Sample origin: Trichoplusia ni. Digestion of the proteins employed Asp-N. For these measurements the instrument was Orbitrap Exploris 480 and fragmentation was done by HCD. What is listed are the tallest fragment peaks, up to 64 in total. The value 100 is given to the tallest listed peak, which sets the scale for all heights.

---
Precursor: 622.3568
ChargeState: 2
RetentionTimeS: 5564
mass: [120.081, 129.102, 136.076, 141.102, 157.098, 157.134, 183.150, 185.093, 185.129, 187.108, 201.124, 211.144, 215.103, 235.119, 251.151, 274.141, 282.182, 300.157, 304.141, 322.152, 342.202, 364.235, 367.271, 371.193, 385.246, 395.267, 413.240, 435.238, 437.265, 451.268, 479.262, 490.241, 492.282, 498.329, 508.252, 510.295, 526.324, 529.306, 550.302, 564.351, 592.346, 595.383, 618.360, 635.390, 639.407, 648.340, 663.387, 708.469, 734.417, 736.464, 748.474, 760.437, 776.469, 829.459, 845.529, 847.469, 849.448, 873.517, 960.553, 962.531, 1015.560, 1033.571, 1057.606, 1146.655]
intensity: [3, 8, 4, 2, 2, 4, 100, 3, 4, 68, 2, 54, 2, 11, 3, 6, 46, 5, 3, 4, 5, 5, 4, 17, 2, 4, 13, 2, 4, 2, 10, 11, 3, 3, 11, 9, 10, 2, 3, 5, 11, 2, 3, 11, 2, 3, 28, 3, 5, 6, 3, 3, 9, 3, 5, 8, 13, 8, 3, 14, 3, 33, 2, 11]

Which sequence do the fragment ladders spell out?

The precursor has m/z 622.3568 and charge 2+, which gives a neutral mass of 1242.699 Da.

y fragments, read from the C-terminus, starting with one water and one proton (19.018):
y2 187.108: +168.090 = a gap that may be A + P (this step gives no order)
y3 274.141: +87.033 = S
y4 371.193: +97.052 = P
y5 508.252: +137.059 = H
y7 734.417: +226.165 = perhaps L/I + L/I
y8 849.448: +115.031 = D
y9 962.531: +113.083 = L/I
y10 1033.571: +71.040 = A
y11 1146.655: +113.084 = L/I
Subtracting the last y ion from MH+: 97.05 = P

b series, read from the N-terminus, beginning at a proton (1.007):
b2 211.144: +210.137 = a gap that may be L/I + P (this step gives no order)
b3 282.182: +71.038 = A
b4 395.267: +113.085 = L/I
b5 510.295: +115.028 = D
b7 736.464: +226.169 = perhaps L/I + L/I
b8 873.517: +137.053 = H
b10 1057.606: +184.089 = a gap that may be P + S (this step gives no order)
Difference between MH+ less water and the last b ion: 168.09 = a gap that may be A + P (this step gives no order)

From these steps alone: PLALD[226.169 Da]HPS[168.090 Da]. L = Leu or Ile.

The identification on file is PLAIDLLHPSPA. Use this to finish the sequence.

- LL: calculated 226.168, observed 226.169
- PA: calculated 168.090, observed 168.090
The peptide's calculated mass is 1242.697 Da.

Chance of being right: 0.99
Ions assigned: internal PS-CO (157.098) | internal LA-CO (157.134) | a2 (183.150) | internal PS (185.093) | internal LA (185.129) | y2 (187.108) | b2 (211.144) | internal HP (235.119) | internal LH (251.151) | y3 (274.141) | b3 (282.182) | internal AID (300.157) | internal HPS-H2O (304.141) | internal HPS (322.152) | internal IDL (342.202) | internal LLH (364.235) | a4 (367.271) | y4 (371.193) | b4 (395.267) | internal LAID (413.240) | internal LHPS (435.238) | b8 2+ (437.265) | internal DLLH (479.262) | y5-H2O (490.241) | b5-H2O (492.282) | y5 (508.252) | b5 (510.295) | b10 2+ (529.306) | a7 (708.469) | y7 (734.417) | b7 (736.464) | a8 (845.529) | y8 (849.448) | b8 (873.517) | y9 (962.531) | y10-H2O (1015.560) | y10 (1033.571) | b10 (1057.606) | y11 (1146.655)